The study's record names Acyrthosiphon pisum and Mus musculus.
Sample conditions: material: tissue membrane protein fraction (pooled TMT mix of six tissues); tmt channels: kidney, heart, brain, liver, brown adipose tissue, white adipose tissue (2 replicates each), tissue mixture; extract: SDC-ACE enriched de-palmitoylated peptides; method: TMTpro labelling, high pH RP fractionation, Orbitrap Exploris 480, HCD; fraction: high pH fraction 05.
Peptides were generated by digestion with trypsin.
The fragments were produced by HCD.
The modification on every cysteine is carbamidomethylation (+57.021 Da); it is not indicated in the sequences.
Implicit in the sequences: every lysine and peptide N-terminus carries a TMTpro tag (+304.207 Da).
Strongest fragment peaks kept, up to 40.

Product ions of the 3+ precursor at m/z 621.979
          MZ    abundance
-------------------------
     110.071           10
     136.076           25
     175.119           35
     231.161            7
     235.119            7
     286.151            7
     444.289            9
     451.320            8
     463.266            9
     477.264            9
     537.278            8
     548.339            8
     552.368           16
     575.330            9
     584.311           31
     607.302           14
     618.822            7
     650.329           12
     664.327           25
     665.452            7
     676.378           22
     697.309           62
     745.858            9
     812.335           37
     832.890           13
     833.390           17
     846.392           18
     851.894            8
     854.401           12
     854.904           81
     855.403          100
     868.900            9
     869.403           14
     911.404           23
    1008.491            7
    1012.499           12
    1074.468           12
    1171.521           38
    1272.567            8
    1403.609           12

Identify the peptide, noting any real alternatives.
RMTPYVDCYAQR (99%)

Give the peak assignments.
697.31,y5
1171.52,y9
812.34,y6
175.12,y1
584.31,b7++
664.33,b8++
136.08,immonium Y
911.40,y7
676.38,b3-NH3
1403.61,y11
1074.47,y8
745.86,b9++
477.26,b5++
575.33,b2-NH3
1272.57,y10
537.28,y4
231.16,b1++
286.15,y2-NH3

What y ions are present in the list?
y1, y4, y5, y6, y7, y8, y9, y10 and y11.

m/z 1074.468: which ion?
The peak at m/z 1074.468 is y8: the last 8 residues (YVDCYAQR), charge 1+.